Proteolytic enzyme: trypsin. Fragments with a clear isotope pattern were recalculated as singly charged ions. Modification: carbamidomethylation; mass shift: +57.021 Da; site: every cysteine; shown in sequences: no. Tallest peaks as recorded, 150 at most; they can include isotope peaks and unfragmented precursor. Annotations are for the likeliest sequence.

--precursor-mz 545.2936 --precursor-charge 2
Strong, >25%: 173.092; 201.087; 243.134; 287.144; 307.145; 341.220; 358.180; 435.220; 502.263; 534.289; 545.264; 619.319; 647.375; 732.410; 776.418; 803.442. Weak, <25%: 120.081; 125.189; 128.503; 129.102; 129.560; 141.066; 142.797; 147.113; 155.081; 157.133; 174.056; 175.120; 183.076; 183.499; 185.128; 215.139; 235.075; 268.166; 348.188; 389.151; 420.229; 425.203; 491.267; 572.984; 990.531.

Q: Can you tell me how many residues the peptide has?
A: Length: 9 residues.

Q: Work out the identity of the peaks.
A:
* 147.113 = y1+
* 307.145 = y2+
* 420.229 = y3+
* 491.267 = y4+
* 619.319 = y5+
* 732.410 = y6+
* 803.442 = y7+
* 174.056 = b1+
* 287.144 = b2+
* 358.180 = b3+
* 129.102 = y1-H2O+
* 157.133 = LA-CO internal
* 185.128 = LA internal

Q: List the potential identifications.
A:
1) (+42.01)-MLALQAICK 99%

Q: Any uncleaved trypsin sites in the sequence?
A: The peptide contains none.